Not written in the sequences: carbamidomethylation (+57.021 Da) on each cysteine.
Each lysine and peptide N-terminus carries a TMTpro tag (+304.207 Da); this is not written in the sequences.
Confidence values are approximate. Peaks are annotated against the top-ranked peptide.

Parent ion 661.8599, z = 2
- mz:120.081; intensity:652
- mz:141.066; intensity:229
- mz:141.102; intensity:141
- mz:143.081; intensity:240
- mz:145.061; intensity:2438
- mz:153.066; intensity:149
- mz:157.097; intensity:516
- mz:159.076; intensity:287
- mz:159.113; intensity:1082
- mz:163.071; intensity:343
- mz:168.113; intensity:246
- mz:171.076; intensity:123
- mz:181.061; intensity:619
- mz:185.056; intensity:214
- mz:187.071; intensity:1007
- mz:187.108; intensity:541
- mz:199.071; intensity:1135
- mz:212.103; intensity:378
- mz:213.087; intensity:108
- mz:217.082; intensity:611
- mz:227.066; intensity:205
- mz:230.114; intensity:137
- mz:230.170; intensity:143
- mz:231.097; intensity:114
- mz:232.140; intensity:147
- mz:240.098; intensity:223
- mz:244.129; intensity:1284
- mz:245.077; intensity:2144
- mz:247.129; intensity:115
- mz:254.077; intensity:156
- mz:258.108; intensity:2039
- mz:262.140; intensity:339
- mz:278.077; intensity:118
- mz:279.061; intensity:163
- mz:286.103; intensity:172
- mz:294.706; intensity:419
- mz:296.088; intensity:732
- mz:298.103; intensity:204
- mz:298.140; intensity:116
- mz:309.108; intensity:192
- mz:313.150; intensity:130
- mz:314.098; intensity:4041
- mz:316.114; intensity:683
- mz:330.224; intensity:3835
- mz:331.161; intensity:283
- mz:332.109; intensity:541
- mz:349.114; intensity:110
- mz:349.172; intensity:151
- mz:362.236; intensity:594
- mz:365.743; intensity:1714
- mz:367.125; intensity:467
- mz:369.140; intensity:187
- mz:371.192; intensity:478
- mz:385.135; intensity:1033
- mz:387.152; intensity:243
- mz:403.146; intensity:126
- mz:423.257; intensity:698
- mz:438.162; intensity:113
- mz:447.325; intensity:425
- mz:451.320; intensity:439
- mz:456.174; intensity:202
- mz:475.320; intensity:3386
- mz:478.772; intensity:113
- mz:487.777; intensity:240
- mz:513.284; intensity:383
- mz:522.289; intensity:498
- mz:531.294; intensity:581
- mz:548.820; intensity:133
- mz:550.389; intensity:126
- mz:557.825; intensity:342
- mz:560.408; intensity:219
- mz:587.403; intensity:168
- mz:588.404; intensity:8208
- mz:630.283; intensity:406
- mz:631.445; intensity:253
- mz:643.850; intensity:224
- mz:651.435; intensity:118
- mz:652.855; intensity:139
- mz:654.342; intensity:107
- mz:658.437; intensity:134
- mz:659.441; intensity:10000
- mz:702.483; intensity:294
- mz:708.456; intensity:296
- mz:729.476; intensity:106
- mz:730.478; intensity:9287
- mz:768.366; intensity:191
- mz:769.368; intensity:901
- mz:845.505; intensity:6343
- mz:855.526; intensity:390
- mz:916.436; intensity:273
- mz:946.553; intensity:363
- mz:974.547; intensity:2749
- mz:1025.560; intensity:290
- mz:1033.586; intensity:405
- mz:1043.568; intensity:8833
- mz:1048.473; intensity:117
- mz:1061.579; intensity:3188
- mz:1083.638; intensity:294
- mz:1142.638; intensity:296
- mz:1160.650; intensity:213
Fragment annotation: y2 +GS = 163.07 | y3 +V = 262.14 | y4 +S = 349.17 | b1 +G = 362.24 | b2 +I = 475.32 | b3 +L = 588.40 | b4 +A = 659.44 | b5 +A = 730.48 | b6 +D = 845.51 | b7 +E = 974.55 | b8 +S = 1061.58 | b9 +V = 1160.65 | y2-18 = 145.06 | y3-18 = 244.13 | y4-18 = 331.16 | b8-18 = 1043.57 | b9-18 = 1142.64 | a2 = 447.33 | a3 = 560.41 | a4 = 631.45 | a5 = 702.48 | a7 = 946.55 | a8 = 1033.59 | prec-18^2 = 652.86 | internal AA = 143.08 | internal VG = 157.10 | internal AD-28 = 159.08 | internal SV-28 = 159.11 | internal AD = 187.07 | internal SV = 187.11 | internal ES-18 = 199.07 | internal ES = 217.08 | internal DE-18 = 227.07 | internal DE = 245.08 | internal AAD = 258.11 | internal ADE-18 = 298.10 | internal DES-18 = 314.10 | internal ADE = 316.11 | internal DES = 332.11 | internal LAAD = 371.19 | internal AADE = 387.15 | internal ADES = 403.15
Putative IDs:
  GILAADESVGS	99%
Theoretical neutral mass: 1321.7050 Da; Intensity explained: 78%; Bonds covered: 9 of 10; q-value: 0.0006; From protein: Fructose-bisphosphate aldolase C (Aldoc, P05063); Position in protein: 29-39; Species: Mus musculus; Measured neutral mass: 1321.705 Da

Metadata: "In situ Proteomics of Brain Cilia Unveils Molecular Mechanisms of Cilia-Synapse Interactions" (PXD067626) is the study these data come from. This sample is of Mus musculus origin. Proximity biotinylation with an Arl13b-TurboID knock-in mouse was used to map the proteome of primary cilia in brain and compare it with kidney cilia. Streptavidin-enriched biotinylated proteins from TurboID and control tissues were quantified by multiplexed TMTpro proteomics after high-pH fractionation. Recorded for this sample: extract: streptavidin-enriched biotinylated proteins; fraction: fraction 2. The digestion used trypsin. Fragment ions were generated by HCD.